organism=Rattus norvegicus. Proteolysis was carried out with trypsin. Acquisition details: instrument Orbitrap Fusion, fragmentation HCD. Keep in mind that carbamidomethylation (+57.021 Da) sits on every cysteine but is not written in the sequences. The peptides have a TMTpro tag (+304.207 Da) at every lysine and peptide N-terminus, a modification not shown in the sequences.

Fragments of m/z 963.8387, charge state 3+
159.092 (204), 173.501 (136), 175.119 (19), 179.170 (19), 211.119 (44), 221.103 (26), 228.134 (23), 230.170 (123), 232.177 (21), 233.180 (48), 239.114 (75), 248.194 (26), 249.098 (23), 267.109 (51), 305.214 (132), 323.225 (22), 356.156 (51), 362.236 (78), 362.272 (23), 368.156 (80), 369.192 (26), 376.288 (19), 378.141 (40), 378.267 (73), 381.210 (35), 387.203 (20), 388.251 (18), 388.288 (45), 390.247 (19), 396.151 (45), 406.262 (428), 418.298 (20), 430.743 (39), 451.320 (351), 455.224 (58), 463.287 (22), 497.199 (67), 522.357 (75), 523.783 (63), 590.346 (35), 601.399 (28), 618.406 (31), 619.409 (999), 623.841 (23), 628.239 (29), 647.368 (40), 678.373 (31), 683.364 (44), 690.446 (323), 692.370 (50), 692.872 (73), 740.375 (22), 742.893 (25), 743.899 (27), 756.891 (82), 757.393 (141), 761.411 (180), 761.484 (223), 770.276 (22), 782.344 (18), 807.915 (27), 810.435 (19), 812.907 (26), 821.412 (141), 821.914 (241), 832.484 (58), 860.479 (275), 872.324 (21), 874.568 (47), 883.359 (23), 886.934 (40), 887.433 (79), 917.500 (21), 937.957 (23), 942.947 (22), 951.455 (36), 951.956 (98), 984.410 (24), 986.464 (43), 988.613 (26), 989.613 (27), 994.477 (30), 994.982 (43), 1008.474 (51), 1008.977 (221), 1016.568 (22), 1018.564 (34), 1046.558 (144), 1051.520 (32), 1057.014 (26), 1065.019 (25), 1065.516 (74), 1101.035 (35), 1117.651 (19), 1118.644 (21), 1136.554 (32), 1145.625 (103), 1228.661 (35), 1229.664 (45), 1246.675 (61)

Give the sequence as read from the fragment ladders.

The precursor's neutral mass is 2888.494 Da, given m/z 963.8387 and charge 3+.

y series, reading in from the C-terminus, initial value water plus a proton (19.018):
y1 451.320: +432.302 = K(+304.21)
y2 522.357: +71.037 = A
y3 619.409: +97.052 = P
y4 690.446: +71.037 = A
y5 761.484: +71.038 = A
y6 874.568: +113.084 = L/I
y7 988.613: +114.045 = N
y8 1117.651: +129.038 = E
From: last y ion; to: whole peptide (MH+); difference: 1771.85 = an open gap

Stepping through the b ions from the N-terminus, beginning from a proton (1.007):
b1 406.262: +405.255 = T with the terminal +304.21
b3 590.346: +184.084 = a mass that would fit P + S
b4 647.368: +57.022 = G
b5 761.411: +114.043 = N
b6 860.479: +99.068 = V
b7 1046.558: +186.079 = W
b8 1145.625: +99.067 = V
b9 1246.675: +101.050 = T

b 1246.675 plus y 1117.651 differs from the neutral mass plus two protons by 526.18 = an open gap

That gives T[184.084 Da]GNVWVT[526.18 Da]ENLAAPAK; these steps do not settle the rest. Read L as L or I.

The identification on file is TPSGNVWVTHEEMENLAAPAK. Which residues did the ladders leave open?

- PS: calculated 184.085, observed 184.084
- HEEM: calculated 526.185, observed 526.18
The peptide's calculated mass is 2888.499 Da.

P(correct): 99%
Peak annotations:
159.092  immonium W
211.119  int. TH-CO
221.103  int. TH-H2O
228.134  int. NL
239.114  int. TH
249.098  int. HE-H2O
267.109  int. HE
305.214  cleaved tag
356.156  int. PSGN
368.156  int. THE
369.192  int. WVT-H2O
378.141  int. HEE-H2O
378.267  a1
387.203  int. WVT
396.151  int. HEE
406.262  b1
451.320  y1
455.224  int. PSGNV
497.199  int. THEE
522.357  y2
590.346  b3
601.399  y3-H2O
619.409  y3
647.368  b4
683.364  b10-H2O 2+
690.446  y4
692.370  b10 2+
692.872  b10 2+ isotope
756.891  b11 2+
757.393  b11 2+ isotope
761.411  b5
761.484  y5
812.907  b12-NH3 2+
821.412  b12 2+
821.914  b12 2+ isotope
832.484  a6
860.479  b6
874.568  y6
886.934  b13 2+
887.433  b13 2+ isotope
942.947  b14-NH3 2+
951.455  b14 2+
988.613  y7
989.613  y7 isotope
1008.474  b15 2+
1018.564  a7
1046.558  b7
1065.019  b16 2+
1117.651  y8
1145.625  b8
1228.661  b9-H2O
1229.664  b9-H2O isotope
1246.675  b9